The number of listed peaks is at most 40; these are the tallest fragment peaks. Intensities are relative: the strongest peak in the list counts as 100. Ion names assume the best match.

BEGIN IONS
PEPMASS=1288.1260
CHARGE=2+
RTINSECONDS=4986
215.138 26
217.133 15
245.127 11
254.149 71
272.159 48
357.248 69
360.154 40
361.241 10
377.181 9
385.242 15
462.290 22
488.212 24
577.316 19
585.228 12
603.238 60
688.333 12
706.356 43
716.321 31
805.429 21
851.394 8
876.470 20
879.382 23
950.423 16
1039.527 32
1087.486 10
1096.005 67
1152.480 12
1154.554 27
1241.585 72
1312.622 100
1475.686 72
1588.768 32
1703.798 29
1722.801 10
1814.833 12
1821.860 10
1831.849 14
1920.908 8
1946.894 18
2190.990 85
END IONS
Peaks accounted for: y3 = 361.24, y4 = 462.29, y5 = 577.32, y6 = 706.36, y7 = 805.43, y8 = 876.47, y9 = 1039.53, y10 = 1154.55, y11 = 1241.59, y12 = 1312.62, y13 = 1475.69, y14 = 1588.77, y15 = 1703.80, y16 = 1831.85, y17 = 1946.89, y19 = 2190.99, y19++ = 1096.01, b2 = 215.14, b3 = 272.16, b4 = 385.24, y16-NH3 = 1814.83, y19-NH3++ = 1087.49, b3-H2O = 254.15, a4 = 357.25, internal PF-CO = 217.13, internal PF = 245.13, internal PFD = 360.15, internal PFDQ = 488.21, internal PFDQD = 603.24, internal PFDQDL = 716.32
Suggested sequence: ITGIPFDQDLYASDYAVEDTTLK [confident]
Modified residues: none
Matched intensity: 90%
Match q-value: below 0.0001
Protein: Peptidase M24 domain-containing protein (A0A7M7Q978)
Position in protein: 331-353
Species: Nasonia vitripennis

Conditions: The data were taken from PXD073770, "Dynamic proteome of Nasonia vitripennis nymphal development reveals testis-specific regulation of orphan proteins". Species: Nasonia vitripennis. The protease here was trypsin. Acquisition was done on Q Exactive HF.